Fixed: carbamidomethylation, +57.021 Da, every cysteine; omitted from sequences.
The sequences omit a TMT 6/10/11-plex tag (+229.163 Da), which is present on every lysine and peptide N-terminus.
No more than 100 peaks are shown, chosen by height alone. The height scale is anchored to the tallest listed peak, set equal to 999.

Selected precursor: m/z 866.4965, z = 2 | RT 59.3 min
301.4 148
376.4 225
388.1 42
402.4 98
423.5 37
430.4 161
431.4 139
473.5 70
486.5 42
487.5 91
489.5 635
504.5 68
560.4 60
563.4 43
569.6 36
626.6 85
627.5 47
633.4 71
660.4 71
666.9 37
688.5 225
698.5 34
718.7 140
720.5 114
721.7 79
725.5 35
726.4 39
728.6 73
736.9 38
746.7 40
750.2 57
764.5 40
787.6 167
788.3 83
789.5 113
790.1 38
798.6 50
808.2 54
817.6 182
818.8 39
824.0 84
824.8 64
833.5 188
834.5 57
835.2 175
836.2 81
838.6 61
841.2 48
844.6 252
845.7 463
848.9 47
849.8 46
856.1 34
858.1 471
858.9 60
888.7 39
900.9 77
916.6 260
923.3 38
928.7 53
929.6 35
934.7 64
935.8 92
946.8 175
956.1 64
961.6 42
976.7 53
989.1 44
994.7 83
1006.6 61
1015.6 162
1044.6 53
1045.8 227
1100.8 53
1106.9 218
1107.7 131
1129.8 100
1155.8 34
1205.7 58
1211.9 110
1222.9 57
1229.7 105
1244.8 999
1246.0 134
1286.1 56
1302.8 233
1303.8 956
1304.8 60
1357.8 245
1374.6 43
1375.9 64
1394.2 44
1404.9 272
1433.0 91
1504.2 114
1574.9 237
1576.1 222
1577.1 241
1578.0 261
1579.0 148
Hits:
#1 AEPVTATLSEQK	99%
Molecular formula: C70[13C]8H132N16[15N]2O25; Precursor mass error: -2.1 ppm; Source protein: Alpha/beta-tubulin-N-acetyltransferase 9 (Nat9, Q3UG98); Position in protein: 203-214; Precursor neutral mass: 1730.978 Da; Order taken from the database: T5-A6
Fragment assignments: {"376.4": "y1", "504.5": "y2", "633.4": "y3", "720.5": "y4", "833.5": "y5", "934.7": "y6", "1106.9": "y8", "1205.7": "y9", "1302.8": "y10", "301.4": "b1", "430.4": "b2", "626.6": "b4", "798.6": "b6", "486.5": "y2-H2O", "916.6": "y6-H2O", "994.7": "b8-H2O", "402.4": "a2", "834.5": "y5 isotope", "1107.7": "y8 isotope"}

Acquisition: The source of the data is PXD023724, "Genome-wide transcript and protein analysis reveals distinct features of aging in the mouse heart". The sample was sourced from Mus musculus. Whole hearts lysed in SDS buffer, reduced/alkylated, methanol/chloroform precipitated, Lys-C/trypsin digested, TMT 10-plex labelled, basic reversed-phase fractionated into 24 fractions, LC-MS/MS on Orbitrap Fusion. The enzyme used for digestion was trypsin. Instrument: Orbitrap Fusion (fragmentation by CID). The fragment scans are low resolution (about ±0.5 m/z).